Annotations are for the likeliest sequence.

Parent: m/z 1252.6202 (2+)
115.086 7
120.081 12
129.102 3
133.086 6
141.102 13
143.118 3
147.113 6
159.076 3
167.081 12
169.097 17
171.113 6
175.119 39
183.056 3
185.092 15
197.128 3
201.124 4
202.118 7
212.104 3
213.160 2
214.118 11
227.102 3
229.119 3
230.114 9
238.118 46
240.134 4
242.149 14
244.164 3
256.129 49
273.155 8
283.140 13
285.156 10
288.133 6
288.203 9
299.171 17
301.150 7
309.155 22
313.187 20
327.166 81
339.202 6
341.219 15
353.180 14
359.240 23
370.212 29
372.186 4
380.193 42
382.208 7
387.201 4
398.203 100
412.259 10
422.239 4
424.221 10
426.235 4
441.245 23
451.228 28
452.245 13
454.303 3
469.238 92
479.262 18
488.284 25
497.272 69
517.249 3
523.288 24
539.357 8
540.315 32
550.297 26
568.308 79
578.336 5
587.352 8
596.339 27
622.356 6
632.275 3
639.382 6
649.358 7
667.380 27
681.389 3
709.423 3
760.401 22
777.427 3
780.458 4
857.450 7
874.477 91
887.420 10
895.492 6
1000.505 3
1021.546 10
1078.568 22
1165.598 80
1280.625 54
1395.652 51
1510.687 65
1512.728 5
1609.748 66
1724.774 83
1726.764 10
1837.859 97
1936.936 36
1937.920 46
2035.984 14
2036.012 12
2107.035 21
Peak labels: 120.081 -> imm F | 141.102 -> a2 | 143.118 -> internal-AV-CO | 159.076 -> internal-SA | 167.081 -> internal-PS-H2O | 169.097 -> b2 | 171.113 -> internal-AV | 175.119 -> y1 | 185.092 -> internal-PS | 201.124 -> internal-LD-CO | 212.104 -> internal-SAA-H2O | 213.160 -> internal-VL | 214.118 -> internal-AAA | 229.119 -> internal-LD | 230.114 -> internal-SAA | 238.118 -> b3-H2O | 242.149 -> internal-AAV | 256.129 -> b3 | 288.133 -> internal-PW(+3.99) | 288.203 -> y2 | 299.171 -> a4 | 301.150 -> internal-SAAA | 309.155 -> b4-H2O | 313.187 -> internal-AAAV | 327.166 -> b4 | 341.219 -> internal-AAVV | 359.240 -> y3 | 380.193 -> b5-H2O | 387.201 -> internal-PW(+3.99)V | 398.203 -> b5 | 441.245 -> a6 | 451.228 -> b6-H2O | 469.238 -> b6 | 488.284 -> y4 | 497.272 -> internal-PSAAAV | 540.315 -> a7 | 550.297 -> b7-H2O | 568.308 -> b7 | 587.352 -> y5 | 639.382 -> a8 | 667.380 -> b8 | 760.401 -> y6-NH3 | 777.427 -> y6 | 780.458 -> b9 | 857.450 -> y7-NH3 | 874.477 -> y7 | 895.492 -> b10 | 1021.546 -> y8 | 1078.568 -> y9 | 1165.598 -> y10 | 1280.625 -> y11 | 1395.652 -> y12 | 1510.687 -> y13 | 1609.748 -> y14 | 1724.774 -> y15 | 1837.859 -> y16 | 1936.936 -> y17 | 2035.984 -> y18 | 2107.035 -> y19
Assignment: APSAAAVVLDVDDDSGFPW(+3.99)VEALR
Probability: 90%
Close rivals: n/a
Mods: oxidation to kynurenine on W19; Monoisotopic mass: 2503.2231 Da; Precursor error: +1.1 ppm; Bonds covered: 22 of 23; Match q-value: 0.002; Protein: Fatty acid synthase (SFRICE_016610, A0A2H1WN88); Protein's organism: Spodoptera frugiperda; Residues the ladder does not order: A1-P2

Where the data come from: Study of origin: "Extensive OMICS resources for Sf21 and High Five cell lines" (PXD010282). Species in the dataset: Spodoptera frugiperda and Trichoplusia ni. Sample details: strain: Sf21; material: cells; extract: tryptic peptides, high pH reversed-phase prefractionated; method: MaxQuant Andromeda peak list, HCD FTMS. The digesting enzyme was trypsin. These are deconvoluted peaks, so an ion of higher charge, the precursor included, can appear at its 1+ m/z.